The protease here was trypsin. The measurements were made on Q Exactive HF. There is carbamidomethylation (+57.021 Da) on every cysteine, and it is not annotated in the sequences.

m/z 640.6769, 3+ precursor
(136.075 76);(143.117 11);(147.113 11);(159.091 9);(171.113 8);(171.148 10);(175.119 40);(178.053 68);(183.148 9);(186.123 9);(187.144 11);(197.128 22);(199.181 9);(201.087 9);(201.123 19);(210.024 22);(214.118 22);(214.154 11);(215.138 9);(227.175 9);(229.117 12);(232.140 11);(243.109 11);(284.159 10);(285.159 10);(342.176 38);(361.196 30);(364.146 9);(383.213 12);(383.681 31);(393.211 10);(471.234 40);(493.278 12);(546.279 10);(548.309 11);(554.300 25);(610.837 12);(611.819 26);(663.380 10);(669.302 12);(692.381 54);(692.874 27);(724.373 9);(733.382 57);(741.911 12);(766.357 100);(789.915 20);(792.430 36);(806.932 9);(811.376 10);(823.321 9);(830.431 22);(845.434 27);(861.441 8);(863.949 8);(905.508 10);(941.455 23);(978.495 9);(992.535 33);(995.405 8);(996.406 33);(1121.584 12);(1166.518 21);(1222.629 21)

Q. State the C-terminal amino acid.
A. K, that is, lysine.

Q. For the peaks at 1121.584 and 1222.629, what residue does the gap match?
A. Here the gap is 101.045, a match for threonine (T) with its residue mass of 101.048.

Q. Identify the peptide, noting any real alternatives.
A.
  VNQIGSVTESIEAVKMSK (prob. 99%)

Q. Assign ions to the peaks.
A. 147.11 is y1, 186.12 is a2, 214.12 is b2, 342.18 is b3, 493.28 is y4, 611.82 is y11(2+), 663.38 is y6, 724.37 is y14-H2O(2+), 733.38 is y14(2+), 789.92 is y15(2+), 792.43 is y7, 845.43 is y16-NH3(2+), 905.51 is y8, 992.54 is y9, 1121.58 is y10, 1222.63 is y11

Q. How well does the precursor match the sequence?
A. From the calculated m/z, 640.6751, an error of +2.9 ppm follows.